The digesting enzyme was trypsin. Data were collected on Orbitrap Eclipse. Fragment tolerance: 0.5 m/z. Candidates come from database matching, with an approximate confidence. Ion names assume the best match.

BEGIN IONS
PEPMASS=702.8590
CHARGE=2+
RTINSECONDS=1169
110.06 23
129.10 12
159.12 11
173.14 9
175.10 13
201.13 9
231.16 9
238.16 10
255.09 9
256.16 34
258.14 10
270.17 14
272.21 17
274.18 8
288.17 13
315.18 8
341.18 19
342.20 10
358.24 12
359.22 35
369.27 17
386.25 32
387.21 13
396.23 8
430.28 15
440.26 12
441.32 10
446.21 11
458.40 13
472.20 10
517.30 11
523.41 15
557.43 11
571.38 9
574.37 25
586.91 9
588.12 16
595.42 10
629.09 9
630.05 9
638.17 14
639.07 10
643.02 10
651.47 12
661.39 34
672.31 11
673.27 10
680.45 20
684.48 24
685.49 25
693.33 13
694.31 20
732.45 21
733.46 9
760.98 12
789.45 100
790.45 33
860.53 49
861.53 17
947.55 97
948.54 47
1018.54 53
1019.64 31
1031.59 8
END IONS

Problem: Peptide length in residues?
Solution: The peptide is 16 residues long.

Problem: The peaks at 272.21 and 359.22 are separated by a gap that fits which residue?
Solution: The residue mass of serine (S) is 87.03, which matches the gap of 87.01.

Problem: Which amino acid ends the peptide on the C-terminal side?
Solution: R, that is, arginine.

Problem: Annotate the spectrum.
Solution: y1 175.10; y2 272.21; y3 359.22; y4 446.21; y5 517.30; y6 574.37; y7 661.39; y8 732.45; y9 789.45; y10 860.53; y11 947.55; y12 1018.54; b3 274.18; b5 458.40; b3-H2O 256.16; b4-H2O 369.27; b5-H2O 440.26; a2 159.12; a5 430.28; y8 isotope 733.46; y9 isotope 790.45; y10 isotope 861.53; y11 isotope 948.54; y12 isotope 1019.64

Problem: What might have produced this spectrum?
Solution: {"VSSLASAGASGASSPR": "secure, 99%"}